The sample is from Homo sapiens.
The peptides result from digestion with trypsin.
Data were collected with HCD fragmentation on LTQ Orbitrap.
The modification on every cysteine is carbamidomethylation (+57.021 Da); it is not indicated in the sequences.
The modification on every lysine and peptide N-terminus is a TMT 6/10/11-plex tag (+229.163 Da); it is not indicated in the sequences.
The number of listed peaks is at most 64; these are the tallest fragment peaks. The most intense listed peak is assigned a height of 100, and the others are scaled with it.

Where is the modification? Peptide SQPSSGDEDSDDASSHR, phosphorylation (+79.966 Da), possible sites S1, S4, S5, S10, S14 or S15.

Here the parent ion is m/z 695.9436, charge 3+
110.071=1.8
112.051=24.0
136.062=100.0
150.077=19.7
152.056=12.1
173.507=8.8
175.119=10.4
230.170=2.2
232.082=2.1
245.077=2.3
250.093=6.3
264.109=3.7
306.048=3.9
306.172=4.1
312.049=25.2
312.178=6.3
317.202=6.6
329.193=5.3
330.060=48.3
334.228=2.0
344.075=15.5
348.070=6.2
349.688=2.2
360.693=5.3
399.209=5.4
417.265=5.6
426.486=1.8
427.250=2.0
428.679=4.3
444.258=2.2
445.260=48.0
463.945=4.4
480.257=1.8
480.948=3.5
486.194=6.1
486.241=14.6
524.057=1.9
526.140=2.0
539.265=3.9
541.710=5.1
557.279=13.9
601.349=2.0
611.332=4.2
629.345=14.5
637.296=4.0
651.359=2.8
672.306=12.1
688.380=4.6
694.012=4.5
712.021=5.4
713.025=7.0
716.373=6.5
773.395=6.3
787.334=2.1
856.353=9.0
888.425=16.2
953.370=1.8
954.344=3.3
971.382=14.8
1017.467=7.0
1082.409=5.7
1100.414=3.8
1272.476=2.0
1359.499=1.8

ion(s): y(4) at 486.241, y(5) at 557.279 and y(6) at 672.306 | fits: S10 | does not fit: S14. The assignment to S10 agrees with b(5) at 716.373, b(7) at 888.425 and b(8) at 1017.467, while the assignment to S5 does not. Putting the modification on S10 matches y(4) at 486.241, y(5) at 557.279 and y(6) at 672.306; putting it on S15 does not. S10 bears the modification, and the peptide is SQPSSGDEDS(ph)DDASSHR.

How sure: confident, 99%
Fragment assignments:
175.119	y(1)
312.178	y(2)
399.209	y(3)
486.241	y(4)
557.279	y(5)
672.306	y(6)
787.334	y(7)
317.202	b(1)
445.260	b(2)
629.345	b(4)
716.373	b(5)
773.395	b(6)
888.425	b(7)
1017.467	b(8)
539.265	y(5)-H2O
856.353	y(8)-H3PO4
428.679	y(8)-H3PO4^2
971.382	y(9)-H3PO4
486.194	y(9)-H3PO4^2
1100.414	y(10)-H3PO4
1272.476	y(12)-H3PO4
1359.499	y(13)-H3PO4
427.250	b(2)-H2O
611.332	b(4)-H2O
417.265	a(2)
601.349	a(4)
688.380	a(5)
110.071	imm H
230.170	intact tag